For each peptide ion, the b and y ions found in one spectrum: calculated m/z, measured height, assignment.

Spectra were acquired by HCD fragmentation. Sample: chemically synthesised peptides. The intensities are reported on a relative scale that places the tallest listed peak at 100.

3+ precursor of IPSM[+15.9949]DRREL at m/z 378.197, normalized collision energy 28
1) (132.1019, 1) y_1
2) (211.1441, 1) b_2
3) (287.1770, 8) y_4²⁺
4) (344.6905, 1) y_5²⁺
5) (417.2456, 1) y_3
6) (418.2082, 1) y_6²⁺
7) (461.7242, 19) y_7²⁺
8) (501.2453, 4) b_8²⁺
9) (510.2506, 100) y_8²⁺
10) (573.3467, 4) y_4

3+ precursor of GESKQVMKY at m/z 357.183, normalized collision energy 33
1) (182.0812, 51) y_1
2) (187.0713, 42) b_2
3) (310.1761, 100) y_2
4) (398.7229, 4) y_6²⁺
5) (402.1983, 3) b_4
6) (441.2166, 44) y_3
7) (442.2390, 20) y_7²⁺
8) (530.2569, 18) b_5
9) (540.2850, 17) y_4
10) (668.3436, 14) y_5
11) (796.4386, 2) y_6

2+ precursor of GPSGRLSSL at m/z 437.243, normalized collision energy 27
1) (132.1019, 15) y_1
2) (155.0815, 23) b_2
3) (219.1339, 18) y_2
4) (242.1135, 6) b_3
5) (284.6637, 1) b_6²⁺
6) (299.1350, 1) b_4
7) (306.1660, 2) y_3
8) (328.1797, 2) b_7²⁺
9) (360.2060, 1) y_7²⁺
10) (371.6957, 6) b_8²⁺
11) (408.7323, 38) y_8²⁺
12) (455.2361, 4) b_5
13) (568.3202, 6) b_6
14) (575.3511, 2) y_5
15) (632.3726, 23) y_6
16) (655.3522, 17) b_7
17) (719.4046, 100) y_7
18) (742.3842, 17) b_8
19) (816.4574, 1) y_8